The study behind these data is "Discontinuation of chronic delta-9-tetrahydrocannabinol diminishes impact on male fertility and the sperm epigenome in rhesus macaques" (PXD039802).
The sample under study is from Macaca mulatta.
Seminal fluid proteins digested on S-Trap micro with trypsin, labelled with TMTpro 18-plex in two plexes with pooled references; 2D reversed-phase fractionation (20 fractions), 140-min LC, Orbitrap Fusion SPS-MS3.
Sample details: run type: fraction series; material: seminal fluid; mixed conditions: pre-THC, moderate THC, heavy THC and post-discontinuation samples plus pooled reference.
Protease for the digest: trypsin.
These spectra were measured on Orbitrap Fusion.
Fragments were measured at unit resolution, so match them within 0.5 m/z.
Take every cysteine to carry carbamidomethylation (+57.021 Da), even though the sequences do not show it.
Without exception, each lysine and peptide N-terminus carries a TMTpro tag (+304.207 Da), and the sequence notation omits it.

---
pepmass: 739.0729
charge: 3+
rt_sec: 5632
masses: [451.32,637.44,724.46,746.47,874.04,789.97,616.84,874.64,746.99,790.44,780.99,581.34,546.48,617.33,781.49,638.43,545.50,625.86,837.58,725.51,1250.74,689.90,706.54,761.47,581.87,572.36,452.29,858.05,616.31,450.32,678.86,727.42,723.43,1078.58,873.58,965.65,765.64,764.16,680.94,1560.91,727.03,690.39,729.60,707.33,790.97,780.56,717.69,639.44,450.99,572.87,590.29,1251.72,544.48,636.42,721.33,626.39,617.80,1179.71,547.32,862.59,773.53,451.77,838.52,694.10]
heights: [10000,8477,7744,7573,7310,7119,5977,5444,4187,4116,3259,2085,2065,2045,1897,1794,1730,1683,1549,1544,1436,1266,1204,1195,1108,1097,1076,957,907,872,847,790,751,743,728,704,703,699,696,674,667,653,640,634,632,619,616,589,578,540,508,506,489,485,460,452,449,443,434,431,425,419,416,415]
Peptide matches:
#1 VDEITDTTAQLSWK | firm, 99%
Modified residues: only the fixed ones
Monoisotopic mass: 2214.2029 Da
Intensity explained: 64%
Backbone bonds with an ion: 9 of 13
Precursor neutral mass: 2214.197 Da
Residues whose order the peaks leave open: V1-I4, D6-T7
Annotated peaks: y1 (451.32); b8-H2O++ (581.34); b8++ (590.29); b9-H2O++ (616.84); b9++ (625.86); y2 (637.44); y2 13C (638.43); b10-H2O++ (680.94); b10++ (689.90); y3-H2O (706.54); y3 (724.46); y3 13C (725.51); b11++ (746.47); b4 (761.47); b12-H2O++ (780.99); b12++ (789.97); y4 (837.58); y4 13C (838.52); b5 (862.59); b13-H2O++ (874.04); y5 (965.65); b7 (1078.58); b8 (1179.71); b9 (1250.74); b9 13C (1251.72); b12-H2O (1560.91)